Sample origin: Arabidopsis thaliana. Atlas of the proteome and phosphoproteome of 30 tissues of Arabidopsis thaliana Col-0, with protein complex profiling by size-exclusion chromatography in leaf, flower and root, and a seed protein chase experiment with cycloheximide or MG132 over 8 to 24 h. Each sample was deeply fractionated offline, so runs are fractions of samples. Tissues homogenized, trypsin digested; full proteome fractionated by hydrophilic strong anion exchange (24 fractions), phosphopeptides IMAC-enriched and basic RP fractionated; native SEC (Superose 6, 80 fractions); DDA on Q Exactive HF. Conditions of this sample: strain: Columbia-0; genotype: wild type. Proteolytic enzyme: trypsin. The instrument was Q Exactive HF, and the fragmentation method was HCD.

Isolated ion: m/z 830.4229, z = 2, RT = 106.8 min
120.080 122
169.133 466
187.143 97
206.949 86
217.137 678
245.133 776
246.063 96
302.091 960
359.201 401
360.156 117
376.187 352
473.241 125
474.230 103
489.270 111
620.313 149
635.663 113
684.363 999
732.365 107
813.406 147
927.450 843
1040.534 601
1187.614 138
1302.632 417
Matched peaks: 359.201 y3 +SPR | 474.230 y4 +D | 684.363 y6 +PL | 813.406 y7 +E | 927.450 y8 +N | 1040.534 y9 +L | 1187.614 y10 +F | 1302.632 y11 +D | 245.133 b2 +LM | 473.241 b4 +LD | 620.313 b5 +F | 217.137 a2 | 360.156 internal MLD | 376.187 internal LDF | 489.270 internal LDFL | 120.080 immonium F
Suggested sequence: LMLDFLNEPLDSPR
Probability correct: 99%
Close rivals: -
Modified residues: none
Calculated mass: 1658.8338 Da
Error: -1.5 ppm
Cleavages seen: 9 of 13
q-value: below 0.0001
Neutral mass: 1658.831 Da
Stretches of unproven order: L1-M2, P9-L10, S12-R14